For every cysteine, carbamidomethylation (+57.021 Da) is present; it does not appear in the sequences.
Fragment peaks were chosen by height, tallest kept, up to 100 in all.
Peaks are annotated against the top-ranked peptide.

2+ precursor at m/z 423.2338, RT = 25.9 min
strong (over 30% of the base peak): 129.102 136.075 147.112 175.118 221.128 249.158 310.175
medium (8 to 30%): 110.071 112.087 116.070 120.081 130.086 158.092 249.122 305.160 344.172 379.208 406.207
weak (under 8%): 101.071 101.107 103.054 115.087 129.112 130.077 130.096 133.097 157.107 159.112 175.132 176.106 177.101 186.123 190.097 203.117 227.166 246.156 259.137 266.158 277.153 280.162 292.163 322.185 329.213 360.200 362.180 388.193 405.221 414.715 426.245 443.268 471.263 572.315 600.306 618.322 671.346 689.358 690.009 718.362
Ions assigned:
175.12	y1 +R
246.16	y2 +A
618.32	y6
689.36	y7 +A
471.26	b5
600.31	b6 +E
671.35	b7 +A
157.11	y1-H2O
158.09	y1-NH3
129.11	a1
443.27	a5
572.32	a6
414.72	parent-NH3^2+
112.09	R-NH3 immonium
Matches:
* RASGVEAR (prob. 0.95)
PTMs: none
Chemical formula: C33H60N14O12
Explained intensity: 26%
From protein: Endoplasmic reticulum resident protein 29 (ERP29, P30040)
Organism: Homo sapiens
Precursor neutral mass: 844.453 Da

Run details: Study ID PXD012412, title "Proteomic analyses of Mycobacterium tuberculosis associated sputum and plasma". The study's record names Mycobacterium tuberculosis and Homo sapiens. Recorded for this sample: extract: FASP tryptic digest. The protein sample was treated with trypsin for digestion. Fragmentation was carried out by HCD, with Q Exactive as the instrument.